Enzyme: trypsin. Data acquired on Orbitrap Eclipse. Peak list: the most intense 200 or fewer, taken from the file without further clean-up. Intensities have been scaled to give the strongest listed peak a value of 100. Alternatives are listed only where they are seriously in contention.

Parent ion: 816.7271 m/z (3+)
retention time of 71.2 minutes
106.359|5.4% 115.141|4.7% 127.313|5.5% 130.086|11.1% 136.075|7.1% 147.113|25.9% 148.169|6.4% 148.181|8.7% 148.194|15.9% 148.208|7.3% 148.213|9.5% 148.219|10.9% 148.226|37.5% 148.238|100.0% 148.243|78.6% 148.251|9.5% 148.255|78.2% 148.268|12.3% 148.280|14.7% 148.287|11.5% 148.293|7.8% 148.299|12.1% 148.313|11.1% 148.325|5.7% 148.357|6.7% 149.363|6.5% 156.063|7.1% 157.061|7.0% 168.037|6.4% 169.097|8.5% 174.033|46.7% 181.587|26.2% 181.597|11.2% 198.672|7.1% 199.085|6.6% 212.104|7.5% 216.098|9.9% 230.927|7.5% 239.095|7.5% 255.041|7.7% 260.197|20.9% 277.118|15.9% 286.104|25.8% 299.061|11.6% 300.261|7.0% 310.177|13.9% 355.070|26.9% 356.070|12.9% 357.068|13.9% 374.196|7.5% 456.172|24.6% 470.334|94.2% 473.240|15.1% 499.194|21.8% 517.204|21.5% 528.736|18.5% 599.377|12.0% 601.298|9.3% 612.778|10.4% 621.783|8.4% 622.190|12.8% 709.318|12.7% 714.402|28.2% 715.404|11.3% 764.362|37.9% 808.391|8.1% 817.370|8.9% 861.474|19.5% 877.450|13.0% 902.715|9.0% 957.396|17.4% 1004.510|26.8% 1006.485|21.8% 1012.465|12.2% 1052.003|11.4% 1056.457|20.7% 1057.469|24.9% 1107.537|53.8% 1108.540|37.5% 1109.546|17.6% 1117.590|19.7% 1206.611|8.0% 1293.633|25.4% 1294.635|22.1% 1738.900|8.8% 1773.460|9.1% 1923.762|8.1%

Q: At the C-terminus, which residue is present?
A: The residue is lysine (K).

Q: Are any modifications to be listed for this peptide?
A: The answer is no.

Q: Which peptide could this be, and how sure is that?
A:
1. EFAPNEDPGVVSVTEIYQYYK, 0.99

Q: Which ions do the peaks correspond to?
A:
- 1107.54: y8
- 764.36: y5
- 1108.54: y8 isotope
- 147.11: y1
- 1293.63: y10
- 1057.47: b10 isotope
- 456.17: int. PNED
- 1294.64: y10 isotope
- 1006.49: y7
- 1056.46: b10
- 1109.55: y8 2nd isotope
- 957.40: b9
- 277.12: b2
- 473.24: y3
- 310.18: y2
- 877.45: y6
- 130.09: y1-NH3
- 601.30: y4
- 1206.61: y9
- 136.08: imm(Y)

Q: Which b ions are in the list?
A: b2, b9 and b10.